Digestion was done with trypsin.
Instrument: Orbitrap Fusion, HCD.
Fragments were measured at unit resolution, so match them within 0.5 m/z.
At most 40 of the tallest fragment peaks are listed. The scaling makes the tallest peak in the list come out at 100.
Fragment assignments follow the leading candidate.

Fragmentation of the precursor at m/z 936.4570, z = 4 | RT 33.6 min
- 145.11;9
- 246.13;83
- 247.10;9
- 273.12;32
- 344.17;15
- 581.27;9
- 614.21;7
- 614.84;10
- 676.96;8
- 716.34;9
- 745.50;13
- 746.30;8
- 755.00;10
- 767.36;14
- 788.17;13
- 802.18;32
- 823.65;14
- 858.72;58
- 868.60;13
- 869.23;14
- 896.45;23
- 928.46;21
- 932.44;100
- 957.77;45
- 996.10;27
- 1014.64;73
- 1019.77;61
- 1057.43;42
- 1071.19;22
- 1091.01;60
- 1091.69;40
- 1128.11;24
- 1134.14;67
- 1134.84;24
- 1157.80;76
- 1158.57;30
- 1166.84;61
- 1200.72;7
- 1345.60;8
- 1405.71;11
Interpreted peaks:
y2 +AR: 246.13
y5 +GYD: 581.27
y7 +SV: 767.36
y12: 1345.60
y13++ +Y: 755.00
y14++ +H: 823.65
y18++: 1014.64
y19++ +L: 1071.19
y25+++: 957.77
y26+++ +D: 996.10
y27+++ +A: 1019.77
y28+++ +L: 1057.43
y29+++ +T: 1091.01
y30+++ +E: 1134.14
y31+++ +A: 1157.80
b2 +SG: 145.11
b3 +Q: 273.12
b14++: 745.50
b15++ +L: 802.18
b16++ +L: 858.72
b25+++: 928.46
b32+++: 1166.84
b13++ or y18+++: 676.96
Possible sequences: {"SGQAETLADHEGRHLLPSVVHYQQQGHSVGYDAR": "confident"}
Formula: C160H244N52O53
Monoisotopic mass: 3741.7996 Da
Mass error: -0.2 ppm
Matched intensity: 70%
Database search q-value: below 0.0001
Observed mass: 3741.799 Da
Order not shown by the fragments: S1-G2, H10-H14, P17-V20, G26-H27, S28-V29, G30-D32, A33-R34